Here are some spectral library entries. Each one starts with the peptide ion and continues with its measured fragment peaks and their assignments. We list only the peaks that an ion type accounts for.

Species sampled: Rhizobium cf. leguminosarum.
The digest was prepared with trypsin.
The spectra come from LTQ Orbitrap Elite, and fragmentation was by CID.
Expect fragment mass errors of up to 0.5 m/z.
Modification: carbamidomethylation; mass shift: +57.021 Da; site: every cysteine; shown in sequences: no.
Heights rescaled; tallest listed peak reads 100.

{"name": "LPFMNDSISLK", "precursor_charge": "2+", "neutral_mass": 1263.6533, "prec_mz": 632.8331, "mzs": [210.93,347.02,358.02,527.60,547.17,576.18,662.28,718.17,776.28,907.30,908.30,1054.38,1055.32,1151.43], "intensities": [2.6,5.0,4.3,9.6,9.7,100.0,5.2,3.9,20.8,15.4,4.4,28.2,12.7,4.9], "label": ["b2","y3","b3","y9(2+)","y5","y10(2+)","y6","b6","y7","y8","y8 13C","y9","y9 13C","y10"]}
ID confidence: 99%